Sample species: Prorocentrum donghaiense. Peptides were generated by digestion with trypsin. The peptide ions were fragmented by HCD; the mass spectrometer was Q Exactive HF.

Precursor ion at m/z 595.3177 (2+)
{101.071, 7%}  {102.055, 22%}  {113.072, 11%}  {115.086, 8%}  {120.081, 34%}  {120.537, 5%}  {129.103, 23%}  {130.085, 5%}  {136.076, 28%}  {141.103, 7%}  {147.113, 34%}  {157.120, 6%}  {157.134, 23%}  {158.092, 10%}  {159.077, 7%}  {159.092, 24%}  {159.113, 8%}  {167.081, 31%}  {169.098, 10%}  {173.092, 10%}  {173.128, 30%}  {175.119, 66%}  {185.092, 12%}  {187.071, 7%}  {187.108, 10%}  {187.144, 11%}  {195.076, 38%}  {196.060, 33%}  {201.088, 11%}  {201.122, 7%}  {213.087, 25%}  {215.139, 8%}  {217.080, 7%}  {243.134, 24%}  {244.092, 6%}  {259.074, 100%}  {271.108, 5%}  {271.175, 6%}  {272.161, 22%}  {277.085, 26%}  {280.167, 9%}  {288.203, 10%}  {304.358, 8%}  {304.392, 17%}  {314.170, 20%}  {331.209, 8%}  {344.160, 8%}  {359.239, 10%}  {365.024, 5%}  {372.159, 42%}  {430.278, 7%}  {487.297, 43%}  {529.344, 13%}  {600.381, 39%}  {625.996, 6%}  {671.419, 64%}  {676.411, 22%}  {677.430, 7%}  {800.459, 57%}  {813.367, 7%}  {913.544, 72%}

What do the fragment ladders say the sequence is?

In neutral form, the 2+ precursor at m/z 595.3177 has a mass of 1188.621 Da.

Take water plus a proton (19.018) as the start and read the y series from the C-terminus:
y1 175.119: +156.101 = R
y2 288.203: +113.084 = L/I
y3 359.239: +71.036 = A
y4 487.297: +128.058 = Q
y5 600.381: +113.084 = L/I
y6 671.419: +71.038 = A
y7 800.459: +129.040 = E
y8 913.544: +113.085 = L/I
From: last y ion; to: whole peptide (MH+); difference: 276.08 = possibly E + M(+15.99)

The steps fix [276.08 Da]LEALQALR, where a mass stands for residues that they leave open. Mass does not tell L from I, so L stands for either.

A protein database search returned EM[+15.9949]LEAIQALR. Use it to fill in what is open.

276.08: EM[+15.9949], 276.078 by calculation
Whole peptide: calculated 1188.617 Da, measured 1188.621.

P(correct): 99%
Peak labels:
101.071,immonium Q
102.055,a1+
158.092,y1-NH3+
173.092,internal EA-CO
175.119,y1+
201.088,internal EA
213.087,b2-CH4SO+
215.139,internal LE-CO
243.134,internal LE
259.074,b2-H2O+
271.175,y2-NH3+
277.085,b2+
288.203,y2+
314.170,internal LEA
359.239,y3+
372.159,b3-H2O+
487.297,y4+
600.381,y5+
671.419,y6+
800.459,y7+
913.544,y8+